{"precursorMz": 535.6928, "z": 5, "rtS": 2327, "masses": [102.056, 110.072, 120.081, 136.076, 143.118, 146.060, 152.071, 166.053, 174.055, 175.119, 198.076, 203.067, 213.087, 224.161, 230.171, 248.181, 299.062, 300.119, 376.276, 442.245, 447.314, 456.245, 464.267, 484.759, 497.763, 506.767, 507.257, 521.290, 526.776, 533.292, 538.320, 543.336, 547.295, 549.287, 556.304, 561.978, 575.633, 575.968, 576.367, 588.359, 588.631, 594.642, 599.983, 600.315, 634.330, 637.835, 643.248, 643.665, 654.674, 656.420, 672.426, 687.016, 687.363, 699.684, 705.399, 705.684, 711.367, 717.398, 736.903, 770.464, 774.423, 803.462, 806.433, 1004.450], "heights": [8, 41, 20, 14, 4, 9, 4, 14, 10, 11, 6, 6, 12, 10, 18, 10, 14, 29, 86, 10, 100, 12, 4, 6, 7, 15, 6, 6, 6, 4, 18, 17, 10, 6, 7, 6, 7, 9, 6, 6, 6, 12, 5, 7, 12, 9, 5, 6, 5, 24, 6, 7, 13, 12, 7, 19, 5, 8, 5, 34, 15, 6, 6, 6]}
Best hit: (tmt)-TGISEGHTVYVVHDGFEGLAK(tmt)
ID confidence: 0.99
Lower-ranked matches: -
Modifications: a TMT 6/10/11-plex tag on the N-terminus and a TMT 6/10/11-plex tag on K21; Elemental formula: C115[13C]8H190N28[15N]2O36; Calculated mass: 2673.4168 Da; Intensity explained: 55%; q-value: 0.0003; Taxon: Rattus norvegicus; Neutral mass: 2673.428 Da; Residues the ladder does not order: T1-S4, E17-G18
Annotated peaks: y2 = 447.314, y1 = 376.276, imm. H = 110.072, imm. F = 120.081, b18+++ = 705.684, whole tag = 230.171, b8++ = 506.767, b6 = 774.423, imm. Y = 136.076, b11++ = 687.363, b15+++ = 594.642, b7++ = 456.245, y2++ = 224.161, b9-H2O++ = 547.295, b10++ = 637.835, b14+++ iso1 = 575.968, imm. E = 102.056, b5 = 717.398, b8-H2O++ = 497.763, b9++ = 556.304, b14+++ = 575.633, b4 = 588.359, b16+++ = 643.665, b12++ = 736.903, y8++ = 533.292

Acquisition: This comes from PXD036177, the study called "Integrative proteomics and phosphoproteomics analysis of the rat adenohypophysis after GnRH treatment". The sample material stems from Rattus norvegicus. Sample details: material: adenohypophysis; multiplexed conditions: negative control and GnRH (gonadorelin) treated. The proteins had been digested by trypsin. Mass spectrometer Q Exactive HF, fragmentation HCD.